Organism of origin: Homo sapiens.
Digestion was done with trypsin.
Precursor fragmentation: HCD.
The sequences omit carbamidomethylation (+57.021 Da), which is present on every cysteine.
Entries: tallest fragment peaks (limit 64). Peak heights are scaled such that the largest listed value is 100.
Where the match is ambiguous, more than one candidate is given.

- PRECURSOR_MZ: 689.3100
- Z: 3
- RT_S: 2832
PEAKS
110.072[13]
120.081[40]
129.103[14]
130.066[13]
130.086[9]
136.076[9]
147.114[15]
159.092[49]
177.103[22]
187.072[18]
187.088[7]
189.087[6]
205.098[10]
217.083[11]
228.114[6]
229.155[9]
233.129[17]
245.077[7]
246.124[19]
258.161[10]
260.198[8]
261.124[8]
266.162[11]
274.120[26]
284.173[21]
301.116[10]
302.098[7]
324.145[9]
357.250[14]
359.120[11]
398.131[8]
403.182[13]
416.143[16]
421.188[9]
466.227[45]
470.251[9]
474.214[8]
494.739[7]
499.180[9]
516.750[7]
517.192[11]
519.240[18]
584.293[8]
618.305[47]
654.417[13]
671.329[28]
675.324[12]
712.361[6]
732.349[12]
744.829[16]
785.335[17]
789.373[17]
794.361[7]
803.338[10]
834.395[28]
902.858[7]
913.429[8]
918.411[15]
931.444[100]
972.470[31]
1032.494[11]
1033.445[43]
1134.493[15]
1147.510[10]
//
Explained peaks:
mz,ion
147.11,y1 +K
284.17,y2 +H
470.25,y3 +W
584.29,y4 +N
671.33,y5 +S
834.40,y6 +Y
931.44,y7 +P
466.23,y7 2+
1032.49,y8 +T
516.75,y8 2+
1147.51,y9 +D
129.10,y1-H2O
130.09,y1-NH3
266.16,y2-H2O
913.43,y7-H2O
301.12,internal-GGGE
302.10,internal-GED
359.12,internal-GGED
421.19,internal-FSW
785.34,internal-PYSNWH
110.07,Imm-H
120.08,Imm-F
136.08,Imm-Y
159.09,Imm-W
ID: [+42.0106]-GFSWVGGGEDTPYSNWHK [0.99]
Modified residues: acetylation on the N-terminus
Chemical formula: C95H124N24O29
Mass error: +5.6 ppm
Intensity explained: 46%
Bond coverage: 9 of 17
Protein's organism: Homo sapiens
Order taken from the database: G1-E9